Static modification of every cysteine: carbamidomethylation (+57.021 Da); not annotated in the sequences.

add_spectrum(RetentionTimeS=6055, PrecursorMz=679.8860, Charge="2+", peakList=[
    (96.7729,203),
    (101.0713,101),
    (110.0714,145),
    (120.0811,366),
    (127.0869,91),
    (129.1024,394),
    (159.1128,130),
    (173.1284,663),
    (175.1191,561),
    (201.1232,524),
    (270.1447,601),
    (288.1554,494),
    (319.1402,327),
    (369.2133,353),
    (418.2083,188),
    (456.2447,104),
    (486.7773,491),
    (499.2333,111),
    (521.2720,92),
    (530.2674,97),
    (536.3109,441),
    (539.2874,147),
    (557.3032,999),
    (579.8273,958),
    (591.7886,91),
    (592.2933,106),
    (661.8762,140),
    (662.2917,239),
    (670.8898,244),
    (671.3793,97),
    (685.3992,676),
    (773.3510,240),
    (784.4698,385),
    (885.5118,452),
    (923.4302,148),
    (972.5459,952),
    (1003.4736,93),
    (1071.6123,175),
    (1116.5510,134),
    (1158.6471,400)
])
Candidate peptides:
- SLSVSTVKPLGDR - 99%
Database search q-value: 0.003
Peaks accounted for:
y1 +R: 175.12
y5: 557.30
y6 +K: 685.40
y7 +V: 784.47
y8 +T: 885.51
y9 +S: 972.55
y9++: 486.78
y10 +V: 1071.61
y10++: 536.31
y11 +S: 1158.65
y11++: 579.83
b2 +SL: 201.12
b3 +S: 288.16
b3-H2O: 270.14
b4-H2O: 369.21
b5-H2O: 456.24
a2: 173.13

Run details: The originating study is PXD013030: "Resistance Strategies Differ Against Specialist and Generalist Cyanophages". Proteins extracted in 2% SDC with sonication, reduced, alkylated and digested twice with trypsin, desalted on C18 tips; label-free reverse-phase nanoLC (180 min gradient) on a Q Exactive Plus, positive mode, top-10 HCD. Recorded for this sample: organism: Synechococcus; treatment: cyanophage infection. The digest was prepared with trypsin. Fragmented by HCD.